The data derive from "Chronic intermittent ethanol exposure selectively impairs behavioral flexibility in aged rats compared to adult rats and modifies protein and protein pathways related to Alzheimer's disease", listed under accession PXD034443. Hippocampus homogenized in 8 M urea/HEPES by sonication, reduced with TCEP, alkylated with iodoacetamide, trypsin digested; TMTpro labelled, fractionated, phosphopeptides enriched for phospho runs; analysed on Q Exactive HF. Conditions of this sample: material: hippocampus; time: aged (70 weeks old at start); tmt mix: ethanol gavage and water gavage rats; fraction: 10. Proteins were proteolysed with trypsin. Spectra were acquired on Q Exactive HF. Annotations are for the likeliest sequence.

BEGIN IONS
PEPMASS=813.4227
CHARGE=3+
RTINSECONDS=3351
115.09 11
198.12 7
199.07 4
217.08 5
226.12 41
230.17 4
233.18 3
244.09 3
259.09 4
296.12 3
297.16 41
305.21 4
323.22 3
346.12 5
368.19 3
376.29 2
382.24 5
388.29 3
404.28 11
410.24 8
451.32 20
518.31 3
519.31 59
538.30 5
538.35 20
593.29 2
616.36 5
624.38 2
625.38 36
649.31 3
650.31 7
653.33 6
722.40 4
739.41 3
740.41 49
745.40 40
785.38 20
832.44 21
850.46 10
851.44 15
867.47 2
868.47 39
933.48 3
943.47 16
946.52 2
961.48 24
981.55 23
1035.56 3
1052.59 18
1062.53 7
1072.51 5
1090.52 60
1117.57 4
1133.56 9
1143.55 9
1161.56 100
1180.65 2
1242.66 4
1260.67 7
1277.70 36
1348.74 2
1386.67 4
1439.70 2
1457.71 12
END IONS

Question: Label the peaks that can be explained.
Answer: 451.32 -> y1 +K[TMTpro]; 538.35 -> y2 +S; 625.38 -> y3 +S; 740.41 -> y4 +D; 868.47 -> y5 +Q; 981.55 -> y6 +L; 1052.59 -> y7 +A; 1180.65 -> y8 +Q; 1277.70 -> y9 +P; 1348.74 -> y10 +A; 404.28 -> b1 +[TMTpro]-V; 519.31 -> b2 +D; 616.36 -> b3 +P; 745.40 -> b4 +E; 832.44 -> b5 +S; 961.48 -> b6 +E; 1090.52 -> b7 +E; 1161.56 -> b8 +A; 1386.67 -> b10 +PQ; 1457.71 -> b11 +A; 722.40 -> y4-H2O; 850.46 -> y5-H2O; 851.44 -> y5-NH3; 1035.56 -> y7-NH3; 1260.67 -> y9-NH3; 943.47 -> b6-H2O; 1072.51 -> b7-H2O; 1143.55 -> b8-H2O; 1439.70 -> b11-H2O; 376.29 -> a1; 933.48 -> a6; 1062.53 -> a7; 1133.56 -> a8; 198.12 -> int(PQ-CO); 199.07 -> int(ES-H2O); 217.08 -> int(ES); 226.12 -> int(PQ); 244.09 -> int(QD); 259.09 -> int(EE); 297.16 -> int(APQ); 346.12 -> int(ESE); 368.19 -> int(APQA); 410.24 -> int(PQAL); 538.30 -> int(PQALQ); 653.33 -> int(PQALQD); 305.21 -> intact tag

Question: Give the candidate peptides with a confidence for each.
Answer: [TMTpro]-VDPESEEAPQALQDSSK[TMTpro]
Confidence: firm

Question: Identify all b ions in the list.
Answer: b1, b2, b3, b4, b5, b6, b7, b8, b10 and b11.

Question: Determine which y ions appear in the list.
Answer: y1, y2, y3, y4, y5, y6, y7, y8, y9 and y10.